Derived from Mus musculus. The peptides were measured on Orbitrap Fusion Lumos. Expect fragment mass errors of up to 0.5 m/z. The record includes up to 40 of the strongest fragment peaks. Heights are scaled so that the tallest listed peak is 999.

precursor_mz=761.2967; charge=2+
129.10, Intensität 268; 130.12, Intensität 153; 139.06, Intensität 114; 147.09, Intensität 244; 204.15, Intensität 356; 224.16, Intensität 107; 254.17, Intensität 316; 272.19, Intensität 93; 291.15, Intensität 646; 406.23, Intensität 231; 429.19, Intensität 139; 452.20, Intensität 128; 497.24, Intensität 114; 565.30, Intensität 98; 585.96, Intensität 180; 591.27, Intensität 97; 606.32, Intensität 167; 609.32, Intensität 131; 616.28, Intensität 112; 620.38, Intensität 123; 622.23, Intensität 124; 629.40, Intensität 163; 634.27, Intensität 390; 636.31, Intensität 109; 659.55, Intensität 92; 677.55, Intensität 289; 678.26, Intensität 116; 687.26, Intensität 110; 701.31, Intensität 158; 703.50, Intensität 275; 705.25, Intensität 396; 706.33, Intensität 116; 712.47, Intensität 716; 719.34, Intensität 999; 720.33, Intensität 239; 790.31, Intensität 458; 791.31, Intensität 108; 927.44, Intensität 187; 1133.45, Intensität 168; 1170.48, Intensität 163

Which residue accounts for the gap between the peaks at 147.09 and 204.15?
The residue mass of glycine (G) is 57.02, which matches the gap of 57.06.

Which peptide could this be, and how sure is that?
S[Phospho]PSGGEHAPSEDSGK
Match probability: 90%
Lower-ranked matches: SPS[Phospho]GGEHAPSEDSGK - 5%

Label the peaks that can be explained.
mz,ion
719.34,y7
712.47,prec-H3PO4(2+)
291.15,y3
790.31,y8
705.25,b8-H3PO4
634.27,b7-H3PO4
204.15,y2
254.17,b3-H3PO4
129.10,y1-H2O
147.09,y1
720.33,y7 13C
406.23,y4
927.44,y9
585.96,y12(2+)
1133.45,b12-H3PO4
1170.48,y12
629.40,y13(2+)
701.31,y7-H2O
622.23,y6
620.38,y13-H2O(2+)
706.33,b8-H3PO4 13C
678.26,y14(2+)
497.24,b6-H3PO4
616.28,b12(2+)
791.31,y8 13C